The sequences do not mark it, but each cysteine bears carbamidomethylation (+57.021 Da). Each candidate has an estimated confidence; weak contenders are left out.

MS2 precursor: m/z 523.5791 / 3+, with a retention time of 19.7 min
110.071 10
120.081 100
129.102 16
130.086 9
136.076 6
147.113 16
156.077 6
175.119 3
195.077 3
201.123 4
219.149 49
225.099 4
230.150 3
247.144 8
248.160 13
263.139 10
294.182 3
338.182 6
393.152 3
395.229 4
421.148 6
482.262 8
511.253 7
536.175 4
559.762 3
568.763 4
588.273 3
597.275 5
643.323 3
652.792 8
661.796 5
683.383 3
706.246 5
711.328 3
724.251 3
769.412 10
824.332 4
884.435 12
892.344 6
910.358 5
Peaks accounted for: 147.11 [y1 +K], 248.16 [y2 +T], 395.23 [y3 +F], 482.26 [y4 +S], 769.41 [y7 +STV], 884.44 [y8 +D], 511.25 [y9^2+ +H], 568.76 [y10^2+ +N(deam)], 597.28 [y11^2+ +G], 661.80 [y12^2+ +E], 711.33 [y13^2+ +V], 247.14 [b2 +FV], 129.10 [y1-H2O], 130.09 [y1-NH3], 230.15 [y2-H2O], 559.76 [y10-H2O^2+], 588.27 [y11-H2O^2+], 652.79 [y12-H2O^2+], 219.15 [a2], 201.12 [internal TV], 110.07 [H immonium], 120.08 [F immonium]
Matches:
1) FVEGN(deam)HDSTVSFTK	98%
PTMs: deamidation on N5 | Formula: C69H101N17O25 | Calculated mass: 1567.7155 Da | Bond coverage: 11 of 13

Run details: Digest: trypsin. Acquired on Q Exactive.